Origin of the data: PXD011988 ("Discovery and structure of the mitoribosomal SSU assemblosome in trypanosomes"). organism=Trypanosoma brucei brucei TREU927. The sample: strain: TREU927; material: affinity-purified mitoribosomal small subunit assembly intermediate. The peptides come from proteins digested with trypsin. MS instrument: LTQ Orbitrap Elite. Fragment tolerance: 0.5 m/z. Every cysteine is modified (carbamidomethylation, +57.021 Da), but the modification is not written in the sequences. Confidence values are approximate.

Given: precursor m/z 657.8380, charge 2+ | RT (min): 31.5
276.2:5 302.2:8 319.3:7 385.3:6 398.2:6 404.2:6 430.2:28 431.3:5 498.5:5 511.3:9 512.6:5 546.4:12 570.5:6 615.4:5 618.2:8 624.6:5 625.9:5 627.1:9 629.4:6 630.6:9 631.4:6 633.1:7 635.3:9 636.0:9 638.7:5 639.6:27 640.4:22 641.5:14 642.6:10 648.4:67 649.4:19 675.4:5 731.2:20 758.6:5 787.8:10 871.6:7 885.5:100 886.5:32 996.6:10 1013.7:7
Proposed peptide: GPFQPLEGVQDK
Match confidence: strong
Lower-ranked matches: nothing close
Formula: C59H91N15O19
Error: -0.1 ppm
Explained intensity: 56%
Protein's organism: Trypanosoma brucei
Residues the ladder does not order: P2-F3, P5-L6, G8-K12
Ion assignments: {"b3": 302.2, "b4": 430.2, "b4 isotope": 431.3, "y5": 546.4, "y11++": 629.4, "b6": 640.4, "precursor-H2O++": 648.4, "y6": 675.4, "y8": 885.5, "y8 isotope": 886.5, "y9-NH3": 996.6, "y9": 1013.7}